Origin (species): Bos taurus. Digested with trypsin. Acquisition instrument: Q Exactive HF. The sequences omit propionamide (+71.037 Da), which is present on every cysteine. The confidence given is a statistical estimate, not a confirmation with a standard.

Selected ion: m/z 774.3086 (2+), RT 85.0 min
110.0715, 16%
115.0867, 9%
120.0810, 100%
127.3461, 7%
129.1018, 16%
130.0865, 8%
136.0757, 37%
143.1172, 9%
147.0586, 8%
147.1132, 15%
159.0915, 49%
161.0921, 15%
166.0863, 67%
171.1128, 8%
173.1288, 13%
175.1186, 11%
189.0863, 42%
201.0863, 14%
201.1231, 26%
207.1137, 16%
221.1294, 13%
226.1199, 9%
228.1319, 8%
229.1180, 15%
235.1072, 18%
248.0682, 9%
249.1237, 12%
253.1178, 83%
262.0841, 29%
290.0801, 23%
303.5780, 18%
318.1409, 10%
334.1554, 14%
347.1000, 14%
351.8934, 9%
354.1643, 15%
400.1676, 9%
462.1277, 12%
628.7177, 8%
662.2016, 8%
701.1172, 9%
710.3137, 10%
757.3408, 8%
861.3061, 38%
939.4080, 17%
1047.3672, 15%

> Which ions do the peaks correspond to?
m/z 166.0863: y1 +F
m/z 253.1178: y2 +S
m/z 354.1643: y3 +T
m/z 290.0801: b2 +DC
m/z 347.1000: b3 +G
m/z 462.1277: b4 +D
m/z 662.2016: b6 +EA
m/z 861.3061: b8 +AQ
m/z 1047.3672: b9 +W
m/z 235.1072: y2-H2O
m/z 262.0841: a2
m/z 161.0921: int. TS-CO
m/z 189.0863: int. TS
m/z 201.0863: int. EA
m/z 221.1294: int. FT-CO
m/z 249.1237: int. FT
m/z 334.1554: int. WF
m/z 120.0810: imm. F
m/z 159.0915: imm. W

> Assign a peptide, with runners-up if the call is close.
1. DCGDEAAQWFTSF (0.99)

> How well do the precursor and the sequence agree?
-0.5 ppm, based on a calculated m/z of 774.3090.

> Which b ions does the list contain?
b2, b3, b4, b6, b8 and b9.

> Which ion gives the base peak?
The peak at m/z 120.0810 is the ion imm. F, which here means the immonium ion of phenylalanine.